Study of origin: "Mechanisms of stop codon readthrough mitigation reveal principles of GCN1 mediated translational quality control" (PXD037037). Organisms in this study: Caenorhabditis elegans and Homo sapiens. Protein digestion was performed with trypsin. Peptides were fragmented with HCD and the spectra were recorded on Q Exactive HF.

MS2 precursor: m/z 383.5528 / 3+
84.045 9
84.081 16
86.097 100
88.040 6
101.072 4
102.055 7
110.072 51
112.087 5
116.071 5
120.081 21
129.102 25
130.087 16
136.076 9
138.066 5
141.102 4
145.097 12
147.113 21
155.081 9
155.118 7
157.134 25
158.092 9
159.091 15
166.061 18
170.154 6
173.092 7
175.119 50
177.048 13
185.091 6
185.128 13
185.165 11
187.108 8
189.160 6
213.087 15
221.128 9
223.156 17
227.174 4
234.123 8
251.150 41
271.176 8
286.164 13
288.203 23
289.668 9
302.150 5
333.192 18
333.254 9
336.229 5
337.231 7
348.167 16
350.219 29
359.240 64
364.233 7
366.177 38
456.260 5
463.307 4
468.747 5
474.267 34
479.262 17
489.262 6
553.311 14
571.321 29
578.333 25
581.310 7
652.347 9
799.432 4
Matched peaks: Imm-L/I 86.097, Imm-D 88.040, Imm-H 110.072, Imm-R-NH3 112.087, int(AL-CO) 157.134, y1-NH3 158.092, y1 175.119, int(DP-CO) 185.091, int(AL) 185.128, a2 185.165, int(DP) 213.087, int(IH-CO) 223.156, int(IH) 251.150, y2-NH3 271.176, y5++ 286.164, y2 288.203, b5++ 289.668, b3 350.219, y3 359.240, int(IHL) 364.233, int(HLD) 366.177, y4-H2O 456.260, b4 463.307, y8++ 468.747, y4 474.267, int(IHLD) 479.262, y5-H2O 553.311, y5 571.321, b5 578.333, y7 799.432
Ranking:
#1 VIHLDPDALR [confident]
Elemental formula: C51H85N15O15
Mass error: +1.4 ppm
Intensity explained: 66%
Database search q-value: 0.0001
Source protein: Ribosomal RNA-processing protein 7 homolog (ZC434.4, Q23314)
Residues: 20-29
Protein's organism: Caenorhabditis elegans
Observed mass: 1147.637 Da
Order taken from the database: V1-I2